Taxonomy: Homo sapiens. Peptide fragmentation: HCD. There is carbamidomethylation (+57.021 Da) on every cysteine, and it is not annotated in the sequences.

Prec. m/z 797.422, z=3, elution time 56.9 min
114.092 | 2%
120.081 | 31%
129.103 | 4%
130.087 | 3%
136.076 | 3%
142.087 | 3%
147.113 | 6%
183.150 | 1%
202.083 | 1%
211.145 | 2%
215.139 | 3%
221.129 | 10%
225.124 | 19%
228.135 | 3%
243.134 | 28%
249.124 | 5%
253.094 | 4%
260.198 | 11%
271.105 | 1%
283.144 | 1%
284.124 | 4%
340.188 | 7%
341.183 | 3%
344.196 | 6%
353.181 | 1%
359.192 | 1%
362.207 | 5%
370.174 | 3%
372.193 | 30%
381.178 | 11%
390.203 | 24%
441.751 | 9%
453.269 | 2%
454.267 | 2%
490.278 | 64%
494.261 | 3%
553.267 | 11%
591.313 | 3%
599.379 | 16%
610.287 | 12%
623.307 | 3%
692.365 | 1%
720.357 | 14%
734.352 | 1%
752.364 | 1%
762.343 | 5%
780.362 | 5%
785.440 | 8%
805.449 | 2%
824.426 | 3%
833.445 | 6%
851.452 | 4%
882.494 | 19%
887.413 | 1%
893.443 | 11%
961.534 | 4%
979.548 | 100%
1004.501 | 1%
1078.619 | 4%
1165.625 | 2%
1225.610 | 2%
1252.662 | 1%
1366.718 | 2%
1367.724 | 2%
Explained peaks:
147.11: y(1) +K
260.20: y(2) +I
599.38: y(5) +PLE
785.44: y(7) +GE
882.49: y(8) +P
441.75: y(8) 2+
979.55: y(9) +P
490.28: y(9) 2+
1078.62: y(10) +V
1366.72: y(13) +NSS
142.09: b(1) +(+42.01)-V
243.13: b(2) +T
390.20: b(3) +F
553.27: b(4) +Y
610.29: b(5) +G
1225.61: b(11)
129.10: y(1)-H2O
130.09: y(1)-NH3
961.53: y(9)-H2O
225.12: b(2)-H2O
372.19: b(3)-H2O
780.36: b(7)-H2O
893.44: b(8)-H2O
114.09: a(1)
215.14: a(2)
362.21: a(3)
183.15: int PL-CO
202.08: int NS
211.15: int PL
221.13: int TF-CO
228.14: int LN
249.12: int TF
284.12: int PGE
340.19: int EPL
359.19: int GSTL
381.18: int PPGE
453.27: int PLEI
494.26: int PGEPL
591.31: int PPGEPL
623.31: int PGEPLE
120.08: Imm-F
136.08: Imm-Y
1367.72: y(13) M+1
Leading candidate: (+42.01)-VTFYGSTLLNSSVPPGEPLEIK [almost certain]
Elemental formula: C110H172N24O35
Intensity explained: 88%
Cleavages seen: 14 of 21
Taxon: Homo sapiens
Measured neutral mass: 2389.244 Da
Order taken from the database: S6-L9, N10-S11, G16-E17, P18-E20